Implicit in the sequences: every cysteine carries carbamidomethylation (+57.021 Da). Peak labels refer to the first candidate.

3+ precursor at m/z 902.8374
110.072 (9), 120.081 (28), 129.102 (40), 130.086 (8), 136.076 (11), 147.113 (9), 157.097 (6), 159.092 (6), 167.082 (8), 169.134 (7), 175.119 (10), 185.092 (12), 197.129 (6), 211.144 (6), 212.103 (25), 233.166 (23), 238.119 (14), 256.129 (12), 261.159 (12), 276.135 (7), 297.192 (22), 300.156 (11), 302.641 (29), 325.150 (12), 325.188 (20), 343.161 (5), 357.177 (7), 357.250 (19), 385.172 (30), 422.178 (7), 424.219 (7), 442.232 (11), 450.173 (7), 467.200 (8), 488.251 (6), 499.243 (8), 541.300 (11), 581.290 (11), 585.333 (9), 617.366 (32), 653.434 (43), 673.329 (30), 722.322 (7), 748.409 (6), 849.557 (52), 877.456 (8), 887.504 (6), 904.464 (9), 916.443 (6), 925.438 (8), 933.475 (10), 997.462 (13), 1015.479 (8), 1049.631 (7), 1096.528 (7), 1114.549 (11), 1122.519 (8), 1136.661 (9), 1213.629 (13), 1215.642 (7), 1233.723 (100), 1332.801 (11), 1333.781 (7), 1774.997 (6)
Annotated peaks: Imm-F (120.081); y(1)-H2O (129.102); y(1)-NH3 (130.086); Imm-Y (136.076); y(1) (147.113); int PS-CO (157.097); int PS-H2O (167.082); int VP-CO (169.134); int PS (185.092); int VP (197.129); int PL (211.144); int PN (212.103); a(2) (233.166); int PSA-H2O (238.119); int PSA (256.129); b(2) (261.159); int PAK (297.192); int PNL (325.188); int PSAS (343.161); y(3) (357.250); int PSAE (385.172); int PSASV (442.232); int PNLY (488.251); int PSASVV (541.300); int PSAEPV (581.290); b(5) (585.333); y(12) 2+ (617.366); y(6) (653.434); int PNLYGQ (673.329); b(6) (748.409); y(8) (849.557); y(18) 2+ (887.504); b(8)-NH3 (916.443); b(8) (933.475); y(10) (1049.631); y(11) (1136.661); b(24)-NH3 2+ (1215.642); y(12) (1233.723); y(13) (1332.801)
Peptide: LFPNLYGQPSASVVPSAEPVPAKPLK (90%)
Chemical formula: C127H200N30O35 | Monoisotopic mass: 2705.4792 Da | Mass error: +4.1 ppm | Explained intensity: 75% | Cleavages seen: 12 of 25 | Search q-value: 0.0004 | Taxon: Brachypodium distachyon | Measured neutral mass: 2705.490 Da | Order not shown by the fragments: L1-F2, P3-L5, G7-Q8, P9-V13, A17-E18, P19-V20, P21-K23, P24-L25

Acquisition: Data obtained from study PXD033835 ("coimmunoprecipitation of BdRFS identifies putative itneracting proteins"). Species: Brachypodium distachyon. The sample: material: leaf; health: healthy; extract: co-immunoprecipitation eluate, in-gel trypsin digest. The peptides come from proteins digested with trypsin. Instrument and fragmentation method: Q Exactive HF, HCD.